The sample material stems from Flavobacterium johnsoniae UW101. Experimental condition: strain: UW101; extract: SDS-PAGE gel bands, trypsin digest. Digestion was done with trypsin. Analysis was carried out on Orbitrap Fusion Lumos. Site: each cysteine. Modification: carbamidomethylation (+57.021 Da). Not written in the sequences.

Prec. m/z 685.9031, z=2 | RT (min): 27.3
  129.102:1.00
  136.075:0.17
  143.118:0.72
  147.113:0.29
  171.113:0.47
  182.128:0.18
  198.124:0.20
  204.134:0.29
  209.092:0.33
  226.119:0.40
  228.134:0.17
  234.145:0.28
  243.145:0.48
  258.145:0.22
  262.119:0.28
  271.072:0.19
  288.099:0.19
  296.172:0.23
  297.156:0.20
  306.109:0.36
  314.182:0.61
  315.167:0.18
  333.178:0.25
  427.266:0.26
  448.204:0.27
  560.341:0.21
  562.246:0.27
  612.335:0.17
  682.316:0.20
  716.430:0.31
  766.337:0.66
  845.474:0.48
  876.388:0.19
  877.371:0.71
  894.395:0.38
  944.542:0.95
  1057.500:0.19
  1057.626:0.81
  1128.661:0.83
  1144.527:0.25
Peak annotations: 129.102 [y1-H2O] | 147.113 [y1] | 226.119 [b2-NH3] | 228.134 [int NL] | 234.145 [y2] | 243.145 [b2] | 296.172 [b3-H2O] | 297.156 [b3-NH3] | 314.182 [b3] | 427.266 [b4] | 560.341 [y5] | 716.430 [y7] | 845.474 [y8] | 944.542 [y9] | 1057.626 [y10] | 1128.661 [y11]
Interpretation: NKAIVEGVNLVSK, probability 99%
Molecular formula: C60H107N17O19 | Theoretical neutral mass: 1369.7929 Da | Mass error: -0.9 ppm | Matched intensity: 51% | Measured neutral mass: 1369.792 Da